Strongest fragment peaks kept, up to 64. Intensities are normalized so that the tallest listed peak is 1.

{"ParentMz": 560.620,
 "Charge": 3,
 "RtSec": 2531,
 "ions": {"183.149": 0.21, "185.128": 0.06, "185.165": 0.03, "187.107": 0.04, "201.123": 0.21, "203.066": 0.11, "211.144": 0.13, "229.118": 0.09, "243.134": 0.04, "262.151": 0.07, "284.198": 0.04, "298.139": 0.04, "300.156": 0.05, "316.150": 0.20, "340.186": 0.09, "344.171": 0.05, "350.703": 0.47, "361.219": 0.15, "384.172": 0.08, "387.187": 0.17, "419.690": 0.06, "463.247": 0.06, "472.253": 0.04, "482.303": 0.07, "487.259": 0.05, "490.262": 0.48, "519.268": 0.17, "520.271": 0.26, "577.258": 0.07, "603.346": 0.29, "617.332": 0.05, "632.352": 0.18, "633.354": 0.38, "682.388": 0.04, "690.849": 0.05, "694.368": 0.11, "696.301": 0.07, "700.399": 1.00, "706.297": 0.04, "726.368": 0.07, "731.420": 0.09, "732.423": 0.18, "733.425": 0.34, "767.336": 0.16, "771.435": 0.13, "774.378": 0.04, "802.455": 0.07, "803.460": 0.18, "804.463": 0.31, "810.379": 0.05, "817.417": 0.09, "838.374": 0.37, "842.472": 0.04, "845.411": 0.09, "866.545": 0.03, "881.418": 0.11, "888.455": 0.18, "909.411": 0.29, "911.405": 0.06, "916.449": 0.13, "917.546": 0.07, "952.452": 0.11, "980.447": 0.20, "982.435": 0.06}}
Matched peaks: -
First choice: no reliable match
Neutral mass: 1678.838 Da

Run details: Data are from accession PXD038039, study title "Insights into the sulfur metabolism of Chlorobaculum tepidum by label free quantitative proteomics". Derived from Chlorobaculum tepidum TLS. Recorded for this sample: material: extracellular sulfur globules; time: 40 hours post incubation. The sample was digested using trypsin. Fragmented using HCD.